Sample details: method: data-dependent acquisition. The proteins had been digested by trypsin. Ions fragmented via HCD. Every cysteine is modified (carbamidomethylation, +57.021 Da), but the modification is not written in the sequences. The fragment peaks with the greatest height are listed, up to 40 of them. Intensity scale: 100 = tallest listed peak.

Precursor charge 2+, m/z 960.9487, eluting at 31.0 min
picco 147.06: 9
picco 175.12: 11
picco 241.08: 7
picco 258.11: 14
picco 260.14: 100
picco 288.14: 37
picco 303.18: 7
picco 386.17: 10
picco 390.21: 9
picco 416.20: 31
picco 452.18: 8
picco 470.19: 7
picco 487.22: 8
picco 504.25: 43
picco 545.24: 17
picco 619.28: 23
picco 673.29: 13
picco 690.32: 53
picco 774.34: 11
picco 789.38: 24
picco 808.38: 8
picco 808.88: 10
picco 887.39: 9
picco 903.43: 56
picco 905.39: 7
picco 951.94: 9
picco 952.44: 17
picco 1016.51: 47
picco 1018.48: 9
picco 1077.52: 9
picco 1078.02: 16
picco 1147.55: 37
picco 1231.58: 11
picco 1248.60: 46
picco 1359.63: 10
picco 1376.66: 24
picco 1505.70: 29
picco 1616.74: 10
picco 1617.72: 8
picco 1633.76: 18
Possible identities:
* [Carbamyl]-MIQEQTMLNVADNSGAR (0.80)
* other (0.20)
Peak annotations: [(147.06, "a1"), (175.12, "y1"), (258.11, "internal-QE"), (260.14, "a2"), (288.14, "b2"), (303.18, "y3"), (386.17, "internal-QEQ"), (390.21, "y4"), (416.20, "b3"), (487.22, "y5-NH3"), (504.25, "y5"), (545.24, "b4"), (619.28, "y6"), (673.29, "b5"), (690.32, "y7"), (774.34, "b6"), (789.38, "y8"), (808.38, "y15-H2O^2"), (808.88, "y15-NH3^2"), (903.43, "y9"), (951.94, "p-H2O^2"), (952.44, "p-NH3^2"), (1016.51, "y10"), (1147.55, "y11"), (1231.58, "b10"), (1248.60, "y12"), (1359.63, "y13-NH3"), (1376.66, "y13"), (1505.70, "y14"), (1616.74, "y15-NH3"), (1633.76, "y15")]